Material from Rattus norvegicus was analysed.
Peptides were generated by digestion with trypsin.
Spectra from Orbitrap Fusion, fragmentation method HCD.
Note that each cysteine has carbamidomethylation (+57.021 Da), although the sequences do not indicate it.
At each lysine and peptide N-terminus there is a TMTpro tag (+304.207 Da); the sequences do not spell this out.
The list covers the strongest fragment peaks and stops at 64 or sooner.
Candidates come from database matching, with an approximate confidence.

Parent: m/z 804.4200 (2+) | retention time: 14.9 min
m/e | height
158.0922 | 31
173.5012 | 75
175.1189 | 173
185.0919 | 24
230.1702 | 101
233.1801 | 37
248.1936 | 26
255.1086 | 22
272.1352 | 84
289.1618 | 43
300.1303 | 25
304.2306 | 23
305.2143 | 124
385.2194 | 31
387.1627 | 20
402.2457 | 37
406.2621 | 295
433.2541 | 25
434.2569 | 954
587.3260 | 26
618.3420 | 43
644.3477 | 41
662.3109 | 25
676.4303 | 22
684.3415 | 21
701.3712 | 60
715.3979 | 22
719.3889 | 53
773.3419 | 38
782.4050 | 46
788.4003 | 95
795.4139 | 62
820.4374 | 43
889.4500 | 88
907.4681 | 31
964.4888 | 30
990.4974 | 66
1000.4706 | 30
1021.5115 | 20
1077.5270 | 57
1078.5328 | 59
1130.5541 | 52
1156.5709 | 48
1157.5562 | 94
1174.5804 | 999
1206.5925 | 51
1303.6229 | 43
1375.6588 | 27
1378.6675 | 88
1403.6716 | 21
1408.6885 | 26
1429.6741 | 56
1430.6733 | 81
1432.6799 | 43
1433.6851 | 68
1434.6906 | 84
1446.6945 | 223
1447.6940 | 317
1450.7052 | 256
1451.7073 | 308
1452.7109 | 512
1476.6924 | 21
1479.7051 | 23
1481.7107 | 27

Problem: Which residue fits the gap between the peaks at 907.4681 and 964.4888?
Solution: The difference is 57.0207, which corresponds to glycine (G), residue mass 57.0215.

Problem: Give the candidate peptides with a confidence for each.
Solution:
1) EPSTTSGGGQLNR	99%

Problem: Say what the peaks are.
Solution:
y1 175.12
y2 289.16
y3 402.25
y5 587.33
y6 644.35
y7 701.37
y8 788.40
y9 889.45
y10 990.50
y11 1077.53
y12 1174.58
b1 434.26
b3 618.34
b4 719.39
b5 820.44
b6 907.47
b7 964.49
b8 1021.51
b9 1078.53
b10 1206.59
y1-NH3 158.09
y2-NH3 272.14
y3-NH3 385.22
y7-NH3 684.34
y12-H2O 1156.57
y12-NH3 1157.56
a1 406.26
precursor-H2O 2+ 795.41
int PS 185.09
int GGGQ 300.13
cleaved tag 305.21